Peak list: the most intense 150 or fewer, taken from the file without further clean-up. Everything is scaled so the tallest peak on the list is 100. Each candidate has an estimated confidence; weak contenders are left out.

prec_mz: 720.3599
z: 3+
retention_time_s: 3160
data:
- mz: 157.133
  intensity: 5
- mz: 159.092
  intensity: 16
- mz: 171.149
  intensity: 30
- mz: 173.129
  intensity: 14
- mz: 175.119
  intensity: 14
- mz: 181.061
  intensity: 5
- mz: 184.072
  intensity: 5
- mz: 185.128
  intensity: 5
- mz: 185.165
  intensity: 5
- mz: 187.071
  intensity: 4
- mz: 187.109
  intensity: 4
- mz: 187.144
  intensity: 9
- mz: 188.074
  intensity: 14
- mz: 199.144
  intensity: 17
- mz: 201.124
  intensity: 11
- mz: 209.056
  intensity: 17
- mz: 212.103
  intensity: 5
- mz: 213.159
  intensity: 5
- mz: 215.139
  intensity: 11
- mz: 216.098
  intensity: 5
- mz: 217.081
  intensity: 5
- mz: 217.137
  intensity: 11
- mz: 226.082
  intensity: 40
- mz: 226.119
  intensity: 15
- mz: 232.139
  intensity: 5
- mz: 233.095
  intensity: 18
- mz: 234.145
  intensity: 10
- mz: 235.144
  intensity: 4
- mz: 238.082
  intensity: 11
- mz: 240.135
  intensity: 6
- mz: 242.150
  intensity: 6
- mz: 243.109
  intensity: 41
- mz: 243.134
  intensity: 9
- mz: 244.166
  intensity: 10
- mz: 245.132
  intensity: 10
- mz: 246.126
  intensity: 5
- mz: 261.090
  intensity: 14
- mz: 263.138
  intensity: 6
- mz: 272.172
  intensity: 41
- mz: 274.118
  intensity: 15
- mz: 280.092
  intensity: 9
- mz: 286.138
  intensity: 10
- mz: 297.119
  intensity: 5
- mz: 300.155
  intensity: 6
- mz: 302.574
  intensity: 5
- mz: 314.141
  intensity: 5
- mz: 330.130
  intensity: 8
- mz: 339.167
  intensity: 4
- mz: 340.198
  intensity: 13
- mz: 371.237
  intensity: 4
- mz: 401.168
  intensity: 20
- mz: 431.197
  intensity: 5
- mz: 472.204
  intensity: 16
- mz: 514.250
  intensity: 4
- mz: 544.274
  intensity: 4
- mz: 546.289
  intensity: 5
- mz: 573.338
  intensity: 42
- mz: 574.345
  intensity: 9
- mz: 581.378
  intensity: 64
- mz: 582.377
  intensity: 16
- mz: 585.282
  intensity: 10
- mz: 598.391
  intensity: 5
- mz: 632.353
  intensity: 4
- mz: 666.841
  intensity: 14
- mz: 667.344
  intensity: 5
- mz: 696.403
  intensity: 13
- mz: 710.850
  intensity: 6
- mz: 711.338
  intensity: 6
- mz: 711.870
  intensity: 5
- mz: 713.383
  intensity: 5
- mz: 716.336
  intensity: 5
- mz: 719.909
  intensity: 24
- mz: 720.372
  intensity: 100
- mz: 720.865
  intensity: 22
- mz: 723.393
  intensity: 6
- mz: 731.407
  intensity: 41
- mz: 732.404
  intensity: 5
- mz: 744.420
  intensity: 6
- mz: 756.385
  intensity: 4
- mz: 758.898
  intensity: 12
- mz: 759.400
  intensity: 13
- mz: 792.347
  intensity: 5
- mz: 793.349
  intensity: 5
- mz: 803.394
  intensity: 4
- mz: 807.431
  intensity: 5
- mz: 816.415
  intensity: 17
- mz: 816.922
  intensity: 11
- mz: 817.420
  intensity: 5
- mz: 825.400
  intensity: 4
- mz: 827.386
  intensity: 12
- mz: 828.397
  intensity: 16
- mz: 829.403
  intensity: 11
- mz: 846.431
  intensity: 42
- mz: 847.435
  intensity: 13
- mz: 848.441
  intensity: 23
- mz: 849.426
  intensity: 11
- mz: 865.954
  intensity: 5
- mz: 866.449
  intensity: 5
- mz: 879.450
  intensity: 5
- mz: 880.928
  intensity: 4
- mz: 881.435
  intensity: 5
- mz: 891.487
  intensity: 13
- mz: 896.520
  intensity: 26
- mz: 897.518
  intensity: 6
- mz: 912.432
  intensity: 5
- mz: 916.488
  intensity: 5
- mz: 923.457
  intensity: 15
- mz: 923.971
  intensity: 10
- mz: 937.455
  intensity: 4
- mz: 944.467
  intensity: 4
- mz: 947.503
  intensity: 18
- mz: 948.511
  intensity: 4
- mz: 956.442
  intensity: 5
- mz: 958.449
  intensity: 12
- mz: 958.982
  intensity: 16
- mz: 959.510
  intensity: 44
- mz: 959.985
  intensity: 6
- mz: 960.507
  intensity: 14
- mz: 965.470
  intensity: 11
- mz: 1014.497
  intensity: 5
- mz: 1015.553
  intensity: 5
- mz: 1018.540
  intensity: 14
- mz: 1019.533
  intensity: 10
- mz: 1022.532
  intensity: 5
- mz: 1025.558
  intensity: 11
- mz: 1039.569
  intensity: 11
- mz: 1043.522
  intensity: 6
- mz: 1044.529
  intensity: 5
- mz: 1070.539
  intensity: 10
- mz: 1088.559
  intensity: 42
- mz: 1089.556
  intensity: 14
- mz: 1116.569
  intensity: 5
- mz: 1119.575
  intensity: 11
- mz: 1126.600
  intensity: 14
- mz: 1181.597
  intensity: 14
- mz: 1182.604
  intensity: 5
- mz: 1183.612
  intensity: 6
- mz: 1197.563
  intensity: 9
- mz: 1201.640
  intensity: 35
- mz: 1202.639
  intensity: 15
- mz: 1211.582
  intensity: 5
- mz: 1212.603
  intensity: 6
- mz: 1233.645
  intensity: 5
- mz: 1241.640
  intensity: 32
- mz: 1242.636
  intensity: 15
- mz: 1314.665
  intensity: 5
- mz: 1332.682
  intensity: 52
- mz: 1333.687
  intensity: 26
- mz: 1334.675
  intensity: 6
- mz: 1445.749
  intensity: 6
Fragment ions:
y2	234.15
y5	573.34
y7	731.41
y8	846.43
y9	959.51
y10	1088.56
y11	1201.64
y12	1332.68
y12^2+	666.84
y13	1445.75
y13^2+	723.39
y14^2+	758.90
y15^2+	816.42
y16^2+	865.95
y17^2+	923.46
y18^2+	958.98
b2	243.11
b3	314.14
b8	827.39
b9	958.45
y7-H2O	713.38
y10-H2O	1070.54
y11-H2O	1183.61
y12-H2O	1314.67
y19-NH3^2+	1014.50
b2-NH3	226.08
b3-NH3	297.12
int. ADV	286.14
int. DAL	300.16
int. DVD	330.13
int. PNK	340.20
int. ADVD	401.17
int. DALM	431.20
y5 isotope	574.35
y12^2+ isotope	667.34
y7 isotope	732.40
y14^2+ isotope	759.40
y15^2+ isotope	816.92
y15^2+ 2nd isotope	817.42
y8 isotope	847.44
y16^2+ isotope	866.45
y9 isotope	960.51
y10 isotope	1089.56
y11 isotope	1202.64
y12 isotope	1333.69
Assignment: NQADVDALMLELDGTPNKSK
Estimated probability: 50%
Lower-ranked matches: NQADVDAIMLEIDGTPNKSK, 50%
Probable co-eluting peptide: KVVISAPSADAPMFVVGVNEK, charge 3, m/z 720.06; its peaks: y5 546.29, b6 598.39, y7 744.42, y8 891.49, y9 1022.53

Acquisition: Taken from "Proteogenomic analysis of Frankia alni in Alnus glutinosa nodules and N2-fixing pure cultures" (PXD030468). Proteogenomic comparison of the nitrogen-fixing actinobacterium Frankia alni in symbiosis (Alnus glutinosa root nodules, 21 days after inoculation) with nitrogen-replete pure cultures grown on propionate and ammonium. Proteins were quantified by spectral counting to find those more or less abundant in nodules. Sample details: organism: Frankia alni; strain: ACN14a. The digest was prepared with trypsin. MS used: Q Exactive HF.